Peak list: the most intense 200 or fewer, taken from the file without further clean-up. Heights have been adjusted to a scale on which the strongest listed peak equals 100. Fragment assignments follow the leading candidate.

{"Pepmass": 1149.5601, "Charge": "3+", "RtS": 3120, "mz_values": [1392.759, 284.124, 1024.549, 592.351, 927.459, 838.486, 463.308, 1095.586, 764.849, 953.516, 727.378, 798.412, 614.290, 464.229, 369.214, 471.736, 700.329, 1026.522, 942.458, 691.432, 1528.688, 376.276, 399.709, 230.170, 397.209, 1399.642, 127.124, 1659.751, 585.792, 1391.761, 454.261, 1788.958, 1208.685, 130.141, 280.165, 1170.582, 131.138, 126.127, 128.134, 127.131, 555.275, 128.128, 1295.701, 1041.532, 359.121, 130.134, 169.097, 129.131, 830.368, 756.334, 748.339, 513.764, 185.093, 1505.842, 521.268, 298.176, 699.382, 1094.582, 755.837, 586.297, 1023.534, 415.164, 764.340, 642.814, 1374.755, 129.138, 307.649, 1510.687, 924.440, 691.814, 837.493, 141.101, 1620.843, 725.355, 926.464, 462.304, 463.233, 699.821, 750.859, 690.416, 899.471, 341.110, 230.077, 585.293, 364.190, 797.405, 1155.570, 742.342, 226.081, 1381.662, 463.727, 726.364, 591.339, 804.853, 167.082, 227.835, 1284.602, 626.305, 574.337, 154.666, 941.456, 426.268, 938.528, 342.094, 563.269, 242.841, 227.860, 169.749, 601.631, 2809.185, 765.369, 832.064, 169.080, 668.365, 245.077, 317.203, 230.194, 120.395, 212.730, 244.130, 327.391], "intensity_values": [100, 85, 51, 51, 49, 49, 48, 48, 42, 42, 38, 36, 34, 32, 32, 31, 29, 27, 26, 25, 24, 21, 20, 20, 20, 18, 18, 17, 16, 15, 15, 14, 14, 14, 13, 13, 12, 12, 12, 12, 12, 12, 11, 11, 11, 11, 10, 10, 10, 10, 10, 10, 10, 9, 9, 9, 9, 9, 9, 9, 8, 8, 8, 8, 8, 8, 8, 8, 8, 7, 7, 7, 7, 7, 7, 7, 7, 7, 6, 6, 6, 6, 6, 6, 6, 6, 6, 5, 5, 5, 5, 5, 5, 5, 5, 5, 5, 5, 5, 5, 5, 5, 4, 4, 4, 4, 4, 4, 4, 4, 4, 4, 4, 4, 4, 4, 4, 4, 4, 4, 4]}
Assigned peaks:
mz,ion
376.276,y1 +K(tmt)
463.308,y2 +S
592.351,y3 +E
838.486,y5 +FV
953.516,y6 +D
1024.549,y7 +A
1095.586,y8 +A
1208.685,y9 +L
1295.701,y10 +S
1392.759,y11 +P
1505.842,y12 +L
1788.958,y15 +PAD
317.203,b1 +(tmt)-S
454.261,b2 +H
585.293,b8²⁺
699.821,b10²⁺ +ND
574.337,y3-H2O
1374.755,y11-H2O
755.837,b11-NH3²⁺
426.268,a2
280.165,int(LPS-H2O)
284.124,int(PAD)
298.176,int(LPS)
341.110,int(END-H2O)
359.121,int(END)
369.214,int(PSLA)
397.209,int(PADL)
415.164,int(MPAD)
555.275,int(PSLAAD)
230.170,cleaved tag
126.127,reporter ion
127.124,reporter ion
127.131,reporter ion
128.128,reporter ion
128.134,reporter ion
129.131,reporter ion
129.138,reporter ion
130.134,reporter ion
130.141,reporter ion
131.138,reporter ion
756.334,b11-NH3²⁺ M+1
Sequence: (tmt)-SHC(pam)IAEVENDEMPADLPSLAADFVESK(tmt)
Probability: 0.35
Alternatives: none in contention
Neutral mass: 3445.658 Da

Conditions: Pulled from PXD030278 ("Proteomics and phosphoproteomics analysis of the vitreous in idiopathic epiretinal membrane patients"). The sample is from Homo sapiens. Recorded for this sample: material: vitreous humor. Digestion was done with trypsin. MS/MS on Orbitrap Exploris 480, fragmentation by HCD.